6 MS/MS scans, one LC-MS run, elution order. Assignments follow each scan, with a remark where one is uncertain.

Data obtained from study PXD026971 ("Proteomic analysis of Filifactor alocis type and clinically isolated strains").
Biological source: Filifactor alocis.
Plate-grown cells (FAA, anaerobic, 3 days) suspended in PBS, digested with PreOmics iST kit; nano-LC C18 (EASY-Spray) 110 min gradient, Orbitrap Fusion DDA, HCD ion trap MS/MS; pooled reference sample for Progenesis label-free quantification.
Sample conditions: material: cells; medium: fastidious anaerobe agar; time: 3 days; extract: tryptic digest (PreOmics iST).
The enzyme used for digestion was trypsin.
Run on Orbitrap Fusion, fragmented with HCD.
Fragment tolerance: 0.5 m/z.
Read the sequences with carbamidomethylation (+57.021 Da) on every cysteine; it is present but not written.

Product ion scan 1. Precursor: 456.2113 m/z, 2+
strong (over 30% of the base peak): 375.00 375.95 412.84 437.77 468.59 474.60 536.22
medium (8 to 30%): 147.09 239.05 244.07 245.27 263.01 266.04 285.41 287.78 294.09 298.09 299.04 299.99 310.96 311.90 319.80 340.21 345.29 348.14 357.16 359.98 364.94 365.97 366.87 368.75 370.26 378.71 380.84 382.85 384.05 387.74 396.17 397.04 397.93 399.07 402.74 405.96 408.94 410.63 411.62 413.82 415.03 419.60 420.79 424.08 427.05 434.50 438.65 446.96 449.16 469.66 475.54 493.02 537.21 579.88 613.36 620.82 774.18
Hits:
1. M[Oxidation]DLSTNSK	0.75
2. other	0.25
Explained peaks:
* 147.09 = y1
* 263.01 = b2
* 348.14 = y3 or a3
* 382.85 = y7²⁺
* 449.16 = y4
* 536.22 = y5
* 537.21 = y5 M+1

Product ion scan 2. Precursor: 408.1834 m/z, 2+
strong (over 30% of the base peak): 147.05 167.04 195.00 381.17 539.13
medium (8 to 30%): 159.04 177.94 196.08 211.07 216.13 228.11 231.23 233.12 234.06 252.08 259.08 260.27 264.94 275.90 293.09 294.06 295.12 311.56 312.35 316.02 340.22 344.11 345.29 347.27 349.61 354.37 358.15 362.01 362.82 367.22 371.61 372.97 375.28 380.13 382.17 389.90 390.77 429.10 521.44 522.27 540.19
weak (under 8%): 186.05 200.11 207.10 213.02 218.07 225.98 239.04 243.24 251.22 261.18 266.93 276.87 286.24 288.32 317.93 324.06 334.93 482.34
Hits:
1. EM[Oxidation]GTSFK	0.90
Chemical formula: C34H54N8O13S
Backbone bonds with an ion: 4 of 6
Species: Filifactor alocis
Explained peaks:
* 147.05 = y1
* 259.08 = b2-H2O
* 294.06 = y2
* 316.02 = b3-H2O
* 381.17 = y3
* 382.17 = y3 M+1
* 539.13 = y5
* 540.19 = y5 M+1

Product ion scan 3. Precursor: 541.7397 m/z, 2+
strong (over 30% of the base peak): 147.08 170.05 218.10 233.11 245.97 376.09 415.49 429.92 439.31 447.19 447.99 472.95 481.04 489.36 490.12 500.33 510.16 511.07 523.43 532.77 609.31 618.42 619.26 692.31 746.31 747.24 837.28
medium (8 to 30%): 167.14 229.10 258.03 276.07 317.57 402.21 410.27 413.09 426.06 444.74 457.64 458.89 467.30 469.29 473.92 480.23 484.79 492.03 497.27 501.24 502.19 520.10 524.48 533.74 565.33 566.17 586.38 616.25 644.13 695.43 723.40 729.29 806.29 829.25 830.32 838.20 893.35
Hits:
1. NMNHFYEK	0.98
Chemical formula: C48H67N13O14S
Backbone bonds with an ion: 7 of 7
Species: Filifactor alocis
Explained peaks:
* 147.08 = y1
* 218.10 = a2
* 229.10 = b2-NH3
* 245.97 = b2
* 258.03 = y2-H2O
* 276.07 = y2
* 439.31 = y3
* 484.79 = y7²⁺
* 497.27 = b4
* 532.77 = p-H2O²⁺
* 586.38 = y4
* 644.13 = b5
* 723.40 = y5
* 837.28 = y6
* 838.20 = y6 M+1

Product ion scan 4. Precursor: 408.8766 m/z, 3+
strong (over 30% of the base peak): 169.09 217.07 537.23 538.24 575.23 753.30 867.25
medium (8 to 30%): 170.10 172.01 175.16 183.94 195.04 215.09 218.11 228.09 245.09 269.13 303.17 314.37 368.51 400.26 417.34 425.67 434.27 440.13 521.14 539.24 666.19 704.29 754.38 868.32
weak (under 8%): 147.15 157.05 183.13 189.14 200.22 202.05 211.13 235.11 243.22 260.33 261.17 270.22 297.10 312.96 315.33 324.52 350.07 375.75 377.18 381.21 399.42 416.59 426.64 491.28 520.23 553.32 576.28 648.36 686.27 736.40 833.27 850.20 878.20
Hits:
1. LMINSEPHQR	0.98
Chemical formula: C51H85N17O16S
Backbone bonds with an ion: 8 of 9
Species: Filifactor alocis
Explained peaks:
* 157.05 = y1-H2O
* 175.16 = y1
* 217.07 = a2
* 245.09 = b2
* 269.13 = y4²⁺
* 303.17 = y2
* 377.18 = y6²⁺
* 425.67 = y7-NH3²⁺ or y7-H2O²⁺
* 434.27 = y7²⁺
* 440.13 = y3
* 520.23 = y4-NH3
* 537.23 = y4
* 666.19 = y5
* 753.30 = y6
* 754.38 = y6 M+1
* 867.25 = y7
* 868.32 = y7 M+1

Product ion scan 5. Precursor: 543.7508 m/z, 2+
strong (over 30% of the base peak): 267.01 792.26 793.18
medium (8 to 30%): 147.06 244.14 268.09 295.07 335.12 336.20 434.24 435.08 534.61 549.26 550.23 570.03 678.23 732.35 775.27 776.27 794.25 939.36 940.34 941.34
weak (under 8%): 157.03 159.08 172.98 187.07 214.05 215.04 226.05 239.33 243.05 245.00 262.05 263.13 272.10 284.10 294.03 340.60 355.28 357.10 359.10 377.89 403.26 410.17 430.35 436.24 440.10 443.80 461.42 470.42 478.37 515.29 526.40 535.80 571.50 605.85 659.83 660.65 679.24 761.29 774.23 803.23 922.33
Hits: no reliable match

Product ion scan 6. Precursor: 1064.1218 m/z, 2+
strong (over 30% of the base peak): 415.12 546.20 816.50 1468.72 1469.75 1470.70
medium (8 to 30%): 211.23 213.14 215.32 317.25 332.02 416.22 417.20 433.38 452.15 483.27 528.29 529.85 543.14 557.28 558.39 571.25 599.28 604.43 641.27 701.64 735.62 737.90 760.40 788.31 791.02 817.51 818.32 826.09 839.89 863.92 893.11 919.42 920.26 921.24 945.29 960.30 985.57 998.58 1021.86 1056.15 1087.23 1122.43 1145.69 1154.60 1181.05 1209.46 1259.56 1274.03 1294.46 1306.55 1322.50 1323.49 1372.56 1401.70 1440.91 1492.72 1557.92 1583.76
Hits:
1. TLAFLIPILESIPDISSGIK	0.90
Chemical formula: C100H167N21O29
Backbone bonds with an ion: 8 of 19
Species: Filifactor alocis
Explained peaks:
* 215.32 = b2
* 317.25 = y3
* 415.12 = b4-H2O
* 416.22 = b4-H2O M+1
* 433.38 = b4
* 528.29 = b5-H2O
* 546.20 = b5
* 604.43 = y6
* 816.50 = y8
* 817.51 = y8 M+1
* 998.58 = y10-H2O
* 1145.69 = y11
* 1468.72 = y14
* 1469.75 = y14 M+1